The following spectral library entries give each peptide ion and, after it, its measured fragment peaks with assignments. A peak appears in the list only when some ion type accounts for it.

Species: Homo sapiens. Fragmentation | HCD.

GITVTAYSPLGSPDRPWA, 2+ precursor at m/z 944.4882
136.077 13 imm. Y
143.119 4 a2
171.114 7 b2
173.130 4 int TV-CO
201.125 4 int TV
244.166 2 a3
254.152 27 b3-H2O
272.162 22 b3
284.139 3 int PW
302.173 3 int TVT
353.222 13 b4-H2O
355.200 12 int SPLG
373.190 8 y3
454.270 6 b5-H2O
472.281 3 b5
525.308 11 b6-H2O
529.289 16 y4
543.318 2 b6
548.284 4 y10²⁺
644.313 2 y5
688.375 4 b7-H2O
741.374 28 y6
775.406 3 b8-H2O
793.403 2 b8
828.411 10 y7
885.436 24 y8
998.503 3 y9
1078.532 3 y10-NH3
1095.564 100 y10
1165.585 3 y11-NH3
1182.597 66 y11
1345.658 49 y12
1416.704 22 y13
1517.738 20 y14
Probability correct: 0.99

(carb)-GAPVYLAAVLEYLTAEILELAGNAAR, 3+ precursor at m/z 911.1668
136.076 61 imm. Y
169.133 34 int PV-CO
175.119 50 y1
197.128 39 int PV
213.159 12 int VL
215.139 18 int LT
243.134 43 int LE
246.156 11 y2
249.159 17 int YL-CO
269.124 55 b3
277.154 11 int YL
302.135 28 int TAE
340.199 21 a4
342.201 12 int VLE
360.191 40 int PVY
368.193 100 b4
406.196 19 int LEY
415.218 16 int LTAE
431.235 23 y4
473.275 16 int PVYL
488.257 81 y5
531.257 65 b5
544.311 20 int PVYLA
559.294 53 y6
615.349 18 int PVYLAA
644.339 35 b6
672.378 50 y7
715.378 27 b7
786.412 32 b8
801.421 62 y8
885.479 17 b9
914.507 81 y9
1027.590 38 y10
1156.631 30 y11
1227.666 24 y12
1328.714 47 y13
Probability correct: 0.99

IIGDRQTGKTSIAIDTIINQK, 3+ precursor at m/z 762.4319
129.102 20 y1-H2O
147.112 13 y1
199.180 74 a2
227.175 32 b2
258.142 9 y2-NH3
275.170 7 y2
372.189 18 y3-NH3
389.214 48 y3
485.273 17 b9²⁺
502.300 25 y4
526.797 15 b10-H2O²⁺
535.801 48 b10²⁺
570.311 30 b11-H2O²⁺
579.319 43 b11²⁺
626.852 24 b12-H2O²⁺
635.857 25 b12²⁺
662.366 21 b13-H2O²⁺
671.376 37 b13²⁺
713.921 9 y13-H2O²⁺
716.430 36 y6
727.922 23 b14²⁺
756.430 34 precursor-H2O³⁺
784.427 13 b7
785.433 30 b15²⁺
826.959 11 b16-H2O²⁺
827.456 16 b16-H2O²⁺ isotope
831.455 70 y7
835.957 21 b16²⁺
841.444 13 b8
883.492 12 b17-H2O²⁺
883.991 14 b17-NH3²⁺
892.497 18 b17²⁺
944.544 64 y8
969.546 27 b9
998.558 11 y9-NH3
1006.072 11 b19²⁺
1015.578 100 y9
1030.057 31 y19²⁺
1070.588 9 b10
1086.603 8 y20²⁺
1128.660 19 y10
1157.629 9 b11
1215.691 24 y11
1316.735 17 y12
Probability correct: 0.99

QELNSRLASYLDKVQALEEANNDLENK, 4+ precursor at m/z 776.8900
129.103 13 y1-H2O
130.087 6 y1-NH3
147.114 17 y1
261.157 20 y2
299.173 80 int VQA
372.189 9 y3-H2O
390.200 13 y3
412.257 16 int VQAL
503.284 12 y4
618.310 7 y5
732.359 9 y6
735.353 11 y13-H2O²⁺
785.378 21 y14-NH3²⁺
793.891 100 y14²⁺
846.400 30 y7
917.436 43 y8
1046.479 44 y9
1158.501 6 y10-NH3
1175.522 69 y10
1288.609 40 y11
1342.625 7 y12-NH3
1359.647 76 y12
1586.770 9 y14
Probability correct: 0.90

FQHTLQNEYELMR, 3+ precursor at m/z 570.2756
120.081 64 imm. F
136.075 39 imm. Y
175.118 22 y1
215.139 4 int TL
216.098 4 int NE-CO
221.104 3 int HT-H2O
226.082 9 int NE-H2O
239.114 10 int HT
244.092 4 int NE
265.116 3 int EY-CO
289.133 4 y2-NH3
293.113 10 int EY
306.158 17 y2
413.193 9 b3
419.242 52 y3
426.704 7 b7-NH3²⁺
480.259 4 int QHTL
496.231 6 b4-H2O
514.240 15 b4
530.274 13 y4-H2O
532.741 3 y8-H2O²⁺
548.286 84 y4
609.314 12 b5-H2O
627.323 11 b5
694.328 9 y5-NH3
711.347 100 y5
755.382 18 b6
822.381 7 y6-H2O
840.393 18 y6
852.398 7 b7-NH3
869.422 9 b7
937.415 7 y7-NH3
954.435 24 y7
998.469 4 b8
999.464 4 b8 isotope
Probability correct: 0.99